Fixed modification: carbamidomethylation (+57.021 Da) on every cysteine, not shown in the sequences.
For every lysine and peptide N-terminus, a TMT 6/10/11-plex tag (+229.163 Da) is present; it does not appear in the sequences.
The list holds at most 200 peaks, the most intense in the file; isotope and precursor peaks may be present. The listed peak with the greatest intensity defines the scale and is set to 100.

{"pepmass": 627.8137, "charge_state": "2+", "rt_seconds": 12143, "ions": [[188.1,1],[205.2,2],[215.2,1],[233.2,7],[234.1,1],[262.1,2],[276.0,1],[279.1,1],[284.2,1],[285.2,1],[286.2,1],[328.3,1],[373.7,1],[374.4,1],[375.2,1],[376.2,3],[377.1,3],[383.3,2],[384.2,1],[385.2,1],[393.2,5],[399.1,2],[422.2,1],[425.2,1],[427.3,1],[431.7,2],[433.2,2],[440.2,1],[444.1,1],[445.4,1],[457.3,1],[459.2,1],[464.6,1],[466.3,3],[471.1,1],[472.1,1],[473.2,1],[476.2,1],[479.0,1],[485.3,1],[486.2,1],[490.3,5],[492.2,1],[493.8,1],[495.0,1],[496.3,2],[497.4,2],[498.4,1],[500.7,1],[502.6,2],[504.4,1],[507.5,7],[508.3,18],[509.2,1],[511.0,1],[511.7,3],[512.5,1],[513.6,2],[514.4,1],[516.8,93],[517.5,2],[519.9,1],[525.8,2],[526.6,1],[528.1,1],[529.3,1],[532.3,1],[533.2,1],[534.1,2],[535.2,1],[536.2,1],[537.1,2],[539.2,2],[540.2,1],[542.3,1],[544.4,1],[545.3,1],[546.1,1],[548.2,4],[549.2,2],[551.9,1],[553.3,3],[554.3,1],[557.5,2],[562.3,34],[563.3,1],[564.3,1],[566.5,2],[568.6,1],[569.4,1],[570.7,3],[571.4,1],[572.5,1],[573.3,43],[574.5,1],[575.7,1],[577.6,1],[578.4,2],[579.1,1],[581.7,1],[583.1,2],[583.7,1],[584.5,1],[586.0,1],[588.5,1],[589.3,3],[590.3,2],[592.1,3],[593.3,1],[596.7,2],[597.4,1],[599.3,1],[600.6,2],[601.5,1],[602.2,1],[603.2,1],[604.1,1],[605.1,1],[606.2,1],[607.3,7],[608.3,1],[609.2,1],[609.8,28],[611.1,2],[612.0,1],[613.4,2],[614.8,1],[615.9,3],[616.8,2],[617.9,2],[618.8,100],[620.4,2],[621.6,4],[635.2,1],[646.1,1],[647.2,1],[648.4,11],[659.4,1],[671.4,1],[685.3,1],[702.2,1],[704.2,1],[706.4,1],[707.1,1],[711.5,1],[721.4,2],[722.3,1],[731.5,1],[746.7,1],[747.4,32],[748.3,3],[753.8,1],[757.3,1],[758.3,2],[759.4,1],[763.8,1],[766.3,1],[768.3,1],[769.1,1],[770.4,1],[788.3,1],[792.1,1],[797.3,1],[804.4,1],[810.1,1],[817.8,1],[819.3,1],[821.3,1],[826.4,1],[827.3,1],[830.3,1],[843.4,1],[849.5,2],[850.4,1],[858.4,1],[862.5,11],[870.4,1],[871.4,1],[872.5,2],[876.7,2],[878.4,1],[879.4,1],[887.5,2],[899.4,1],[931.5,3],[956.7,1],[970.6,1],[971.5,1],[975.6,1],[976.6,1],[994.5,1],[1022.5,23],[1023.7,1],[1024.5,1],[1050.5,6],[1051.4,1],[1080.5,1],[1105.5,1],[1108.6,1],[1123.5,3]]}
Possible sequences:
1. FGDVVDCTL - very strong
Formula: C52[13C]4H88N11[15N]O18S; Calculated monoisotopic mass: 1253.6165 Da; Precursor neutral mass: 1253.613 Da; Peptide ends: one end was not made by the enzyme; Order not fixed by the main ion series: F1-V4
Fragment assignments: 618.8 = precursor-H2O++, 747.4 = b5, 1022.5 = b7, 508.3 = y4, 648.4 = b4, 862.5 = b6, 233.2 = y2, 607.3 = y5, 490.3 = y4-H2O, 393.2 = y3, 589.3 = y5-H2O, 1123.5 = b8, 748.3 = b5 M+1, 620.4 = a4, 1023.7 = b7 M+1, 608.3 = y5 M+1, 509.2 = y4 M+1

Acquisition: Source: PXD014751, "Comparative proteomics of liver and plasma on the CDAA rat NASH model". In terms of species, the sample is from Rattus norvegicus. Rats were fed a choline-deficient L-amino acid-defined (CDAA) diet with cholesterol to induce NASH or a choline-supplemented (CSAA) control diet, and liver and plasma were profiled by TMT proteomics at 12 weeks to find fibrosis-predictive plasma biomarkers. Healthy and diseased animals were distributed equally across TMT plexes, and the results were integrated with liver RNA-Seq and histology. Peptides were generated by digestion with trypsin. Peptides were fragmented with CID and the spectra were recorded on Orbitrap Fusion Lumos. MS2 resolution: low (0.5 m/z tolerance).